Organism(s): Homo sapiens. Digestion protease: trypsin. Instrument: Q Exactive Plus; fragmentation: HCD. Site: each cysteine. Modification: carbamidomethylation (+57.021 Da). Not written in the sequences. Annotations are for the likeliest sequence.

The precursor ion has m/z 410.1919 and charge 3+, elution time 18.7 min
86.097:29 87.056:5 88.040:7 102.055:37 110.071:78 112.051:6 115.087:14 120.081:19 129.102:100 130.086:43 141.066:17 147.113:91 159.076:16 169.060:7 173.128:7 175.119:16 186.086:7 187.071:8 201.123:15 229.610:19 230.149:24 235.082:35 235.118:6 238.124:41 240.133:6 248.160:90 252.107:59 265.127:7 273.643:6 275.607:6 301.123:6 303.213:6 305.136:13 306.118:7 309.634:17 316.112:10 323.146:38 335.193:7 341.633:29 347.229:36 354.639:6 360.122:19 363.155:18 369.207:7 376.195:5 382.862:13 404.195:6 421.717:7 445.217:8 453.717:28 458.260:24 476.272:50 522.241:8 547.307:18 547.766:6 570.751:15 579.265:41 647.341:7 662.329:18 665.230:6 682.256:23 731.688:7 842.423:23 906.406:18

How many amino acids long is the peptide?
It contains 11 residues.

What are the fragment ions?
y1 +K	147.113
y2 +T	248.160
y3 +V	347.229
y4 +E	476.272
y5 +A	547.307
y6 +D	662.329
y8(2+) +PM[Oxidation]	453.717
y9(2+) +H	522.241
y10(2+) +N	579.265
b2 +AN	186.086
b3 +H	323.146
b6 +PM[Oxidation]D	682.256
b6(2+)	341.633
y1-18	129.102
y1-17	130.086
y2-18	230.149
y4-18	458.260
y8-64	842.423
y8-64(2+)	421.717
y10-17(2+)	570.751
b2-17	169.060
b3-18	305.136
b3-17	306.118
b5-17(2+)	275.607
b6-17	665.230
internal DA-28	159.076
internal VT-28	173.128
internal DA	187.071
internal VT	201.123
internal HP	235.118
internal NH	252.107
internal DAE	316.112
internal PM[Oxidation]D	360.122
N immonium	87.056
D immonium	88.040
E immonium	102.055
H immonium	110.071

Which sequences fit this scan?
ANHPM[Oxidation]DAEVTK, probability 99%

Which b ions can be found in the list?
b2, b3 and b6.